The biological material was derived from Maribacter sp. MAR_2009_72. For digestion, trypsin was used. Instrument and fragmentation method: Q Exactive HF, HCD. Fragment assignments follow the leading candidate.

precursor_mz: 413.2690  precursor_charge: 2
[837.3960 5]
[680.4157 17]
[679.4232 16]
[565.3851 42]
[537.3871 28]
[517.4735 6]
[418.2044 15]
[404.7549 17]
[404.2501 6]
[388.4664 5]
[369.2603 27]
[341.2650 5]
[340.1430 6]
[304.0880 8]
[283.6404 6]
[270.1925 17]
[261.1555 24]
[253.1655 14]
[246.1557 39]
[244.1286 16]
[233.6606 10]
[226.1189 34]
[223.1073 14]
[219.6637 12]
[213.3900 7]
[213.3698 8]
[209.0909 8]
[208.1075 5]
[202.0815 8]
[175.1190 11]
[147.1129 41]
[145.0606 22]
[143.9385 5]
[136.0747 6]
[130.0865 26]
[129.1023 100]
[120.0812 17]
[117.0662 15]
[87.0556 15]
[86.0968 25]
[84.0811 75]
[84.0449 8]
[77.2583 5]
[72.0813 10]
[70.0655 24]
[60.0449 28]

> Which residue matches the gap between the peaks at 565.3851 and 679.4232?
The step is 114.0381; asparagine (N) has residue mass 114.0429 and matches it.

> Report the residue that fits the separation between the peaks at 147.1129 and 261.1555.
It works out to 114.0426, which fits asparagine (N) (residue mass 114.0429).

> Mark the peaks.
70.0655 [immonium P]; 72.0813 [immonium V]; 84.0811 [immonium K-NH3]; 86.0968 [immonium L/I]; 87.0556 [immonium N]; 129.1023 [y1-H2O]; 130.0865 [y1-NH3]; 147.1129 [y1]; 233.6606 [b4++]; 244.1286 [y2-NH3]; 253.1655 [b2-NH3]; 261.1555 [y2]; 270.1925 [b2]; 341.2650 [a3]; 369.2603 [b3]; 404.7549 [prec-NH3++]; 537.3871 [a5]; 565.3851 [b5]; 679.4232 [b6]

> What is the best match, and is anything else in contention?
#1 IRVPVNK (prob. 0.95)